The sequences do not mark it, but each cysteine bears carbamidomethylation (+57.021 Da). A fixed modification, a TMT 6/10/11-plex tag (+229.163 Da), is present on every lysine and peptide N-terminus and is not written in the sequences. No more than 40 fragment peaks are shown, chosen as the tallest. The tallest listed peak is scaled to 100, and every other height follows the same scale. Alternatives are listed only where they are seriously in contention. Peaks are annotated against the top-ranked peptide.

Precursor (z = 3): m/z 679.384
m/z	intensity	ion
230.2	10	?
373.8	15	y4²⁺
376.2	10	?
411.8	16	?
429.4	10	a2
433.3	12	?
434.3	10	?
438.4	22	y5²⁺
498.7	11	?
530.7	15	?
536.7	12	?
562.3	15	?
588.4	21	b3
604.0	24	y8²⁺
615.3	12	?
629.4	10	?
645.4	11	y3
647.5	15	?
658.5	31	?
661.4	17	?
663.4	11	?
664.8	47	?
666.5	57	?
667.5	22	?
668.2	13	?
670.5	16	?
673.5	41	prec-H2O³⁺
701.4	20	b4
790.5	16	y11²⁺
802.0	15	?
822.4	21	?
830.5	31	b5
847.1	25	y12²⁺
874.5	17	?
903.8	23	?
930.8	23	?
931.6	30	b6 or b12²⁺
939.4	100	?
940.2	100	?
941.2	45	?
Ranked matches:
1) NLMIETTEETIKR, 0.99
Mods: only the fixed ones
Chemical formula: C82[13C]8H156N20[15N]2O28S
Share of listed intensity explained: 27%
Bond coverage: 8 of 12

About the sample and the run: Organism(s): Rattus norvegicus. Recorded for this sample: strain: Han Wistar (RjHan:WI); time: 12 weeks on diet; diet: CDAA and CSAA animals mixed in one TMT plex. Digestion protease: trypsin. The measurements used Orbitrap Fusion Lumos as the mass spectrometer and CID for fragmentation. The fragment scans are low resolution (about ±0.5 m/z).